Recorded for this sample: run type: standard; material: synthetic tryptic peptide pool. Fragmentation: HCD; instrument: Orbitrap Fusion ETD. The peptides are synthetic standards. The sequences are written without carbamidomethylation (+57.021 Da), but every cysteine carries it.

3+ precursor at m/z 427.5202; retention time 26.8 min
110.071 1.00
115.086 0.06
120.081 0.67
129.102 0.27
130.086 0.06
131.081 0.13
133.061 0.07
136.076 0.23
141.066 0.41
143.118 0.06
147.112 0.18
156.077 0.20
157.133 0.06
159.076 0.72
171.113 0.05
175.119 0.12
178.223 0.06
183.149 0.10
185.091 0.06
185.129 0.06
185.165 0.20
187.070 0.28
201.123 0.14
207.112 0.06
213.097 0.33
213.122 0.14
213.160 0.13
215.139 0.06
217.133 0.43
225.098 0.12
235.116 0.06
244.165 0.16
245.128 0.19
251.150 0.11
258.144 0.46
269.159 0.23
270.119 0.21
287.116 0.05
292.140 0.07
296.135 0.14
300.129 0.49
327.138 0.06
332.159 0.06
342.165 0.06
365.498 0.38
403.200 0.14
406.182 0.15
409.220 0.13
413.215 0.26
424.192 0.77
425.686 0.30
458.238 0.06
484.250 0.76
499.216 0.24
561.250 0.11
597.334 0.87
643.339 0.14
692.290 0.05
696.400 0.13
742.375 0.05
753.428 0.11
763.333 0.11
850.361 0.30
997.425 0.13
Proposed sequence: ADPFSAMHPGHGG
Certainty: confident, 99%
Share of listed intensity explained: 40%; Bond coverage: 10 of 12; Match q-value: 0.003; Order not fixed by the main ion series: A1-D2
Fragment matches: Imm-H 110.071, Imm-F 120.081, y2 133.061, a2 159.076, b2 187.070, y3 270.119, internal-HPG 292.140, y4 327.138, internal-PFS 332.159, y11^3 365.498, internal-PFSA 403.200, y5 424.192, y9^2 425.686, y10^2 499.216, y6 561.250, y7 692.290, y8 763.333, y9 850.361, y10 997.425